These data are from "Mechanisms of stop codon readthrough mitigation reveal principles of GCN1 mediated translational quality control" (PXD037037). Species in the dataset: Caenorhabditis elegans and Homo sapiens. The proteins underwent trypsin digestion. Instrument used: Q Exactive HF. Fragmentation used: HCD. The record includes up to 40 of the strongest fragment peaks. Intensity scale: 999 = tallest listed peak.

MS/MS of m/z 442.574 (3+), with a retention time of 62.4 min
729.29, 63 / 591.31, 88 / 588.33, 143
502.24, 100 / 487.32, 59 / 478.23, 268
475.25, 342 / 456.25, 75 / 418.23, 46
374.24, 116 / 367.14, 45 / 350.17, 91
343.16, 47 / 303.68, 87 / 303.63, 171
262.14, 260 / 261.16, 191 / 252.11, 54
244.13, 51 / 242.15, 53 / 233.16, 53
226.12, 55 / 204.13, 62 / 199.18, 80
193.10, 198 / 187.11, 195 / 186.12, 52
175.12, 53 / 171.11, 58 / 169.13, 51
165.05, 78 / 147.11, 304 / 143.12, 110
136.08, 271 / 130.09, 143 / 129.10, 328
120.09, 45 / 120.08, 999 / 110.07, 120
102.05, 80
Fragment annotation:
ion	m/z
y1	147.11
y2	262.14
y4	418.23
y5	475.25
y6	588.33
b2	350.17
b3	478.23
b4	591.31
y1-H2O	129.10
y1-NH3	130.09
y2-H2O	244.13
internal LG-CO	143.12
internal LG	171.11
internal QI	242.15
internal IFL	374.24
imm(F)	120.08
imm(Y)	136.08
Rank 1: YK[Carboxymethyl]QIFLGGVDK
Certainty: medium